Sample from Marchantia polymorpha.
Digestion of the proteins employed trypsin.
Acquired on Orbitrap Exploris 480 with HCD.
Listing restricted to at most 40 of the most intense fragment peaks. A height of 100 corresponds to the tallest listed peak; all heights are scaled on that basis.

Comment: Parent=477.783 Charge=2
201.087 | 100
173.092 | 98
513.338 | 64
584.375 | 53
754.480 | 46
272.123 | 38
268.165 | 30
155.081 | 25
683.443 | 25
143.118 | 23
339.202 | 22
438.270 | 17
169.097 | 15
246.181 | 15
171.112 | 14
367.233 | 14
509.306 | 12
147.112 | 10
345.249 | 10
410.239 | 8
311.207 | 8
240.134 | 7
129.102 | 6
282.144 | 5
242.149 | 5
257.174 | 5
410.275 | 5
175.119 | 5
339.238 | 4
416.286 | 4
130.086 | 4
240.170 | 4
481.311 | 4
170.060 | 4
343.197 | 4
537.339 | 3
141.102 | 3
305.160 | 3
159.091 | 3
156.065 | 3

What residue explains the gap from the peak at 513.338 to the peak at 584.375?
For a gap of 71.037, the match is alanine (A), with residue mass 71.037.

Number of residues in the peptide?
10 amino acid residues.

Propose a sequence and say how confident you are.
AEAVAPAVVK - 0.99

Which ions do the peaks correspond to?
- b2, 201.087
- a2, 173.092
- y5, 513.338
- y6, 584.375
- y8, 754.480
- b3, 272.123
- int. VAP, 268.165
- y7, 683.443
- int. AV-CO, 143.118
- int. AVAP, 339.202
- int. AP, 169.097
- y2, 246.181
- int. AV, 171.112
- int. PAVV, 367.233
- y1, 147.112
- y3, 345.249
- int. APA, 240.134
- y1-H2O, 129.102
- int. AVA, 242.149
- y5++, 257.174
- y4, 416.286
- y1-NH3, 130.086
- int. AP-CO, 141.102

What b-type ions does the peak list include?
b2 and b3.

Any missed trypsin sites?
No, none.